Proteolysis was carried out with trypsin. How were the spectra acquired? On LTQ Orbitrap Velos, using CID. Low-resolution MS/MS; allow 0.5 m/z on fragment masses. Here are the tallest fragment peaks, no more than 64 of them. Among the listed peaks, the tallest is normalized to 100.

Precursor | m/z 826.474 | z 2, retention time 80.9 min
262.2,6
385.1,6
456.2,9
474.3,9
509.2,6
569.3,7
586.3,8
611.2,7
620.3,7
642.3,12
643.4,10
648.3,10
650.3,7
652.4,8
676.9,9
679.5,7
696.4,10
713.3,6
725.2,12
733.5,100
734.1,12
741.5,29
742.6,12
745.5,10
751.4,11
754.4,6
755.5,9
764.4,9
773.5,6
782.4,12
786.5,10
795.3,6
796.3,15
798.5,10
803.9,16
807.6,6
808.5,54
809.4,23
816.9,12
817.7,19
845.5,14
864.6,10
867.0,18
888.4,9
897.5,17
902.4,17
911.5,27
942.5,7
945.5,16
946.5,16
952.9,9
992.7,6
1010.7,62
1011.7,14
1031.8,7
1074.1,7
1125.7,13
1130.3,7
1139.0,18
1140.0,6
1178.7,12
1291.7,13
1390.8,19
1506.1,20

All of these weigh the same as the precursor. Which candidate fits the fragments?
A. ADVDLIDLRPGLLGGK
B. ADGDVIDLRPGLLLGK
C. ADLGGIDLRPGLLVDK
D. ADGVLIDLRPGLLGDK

Answer C: ADLGGIDLRPGLLVDK. Match counts for b and y ions: 8 for A, 3 for B, 19 for C and 8 for D.

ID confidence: 99%
What each peak is: {"262.2": "y2", "474.3": "y4", "509.2": "b6-18", "569.3": "y5-18", "642.3": "b7", "648.3": "y12^2+", "676.9": "y13^2+", "733.5": "y14^2+", "741.5": "y7", "742.6": "y7 13C", "755.5": "b8", "817.7": "parent-18^2+", "897.5": "y8", "911.5": "b9", "992.7": "y9-18", "1010.7": "y9", "1011.7": "y9 13C", "1125.7": "y10", "1178.7": "b12", "1291.7": "b13", "1390.8": "b14"}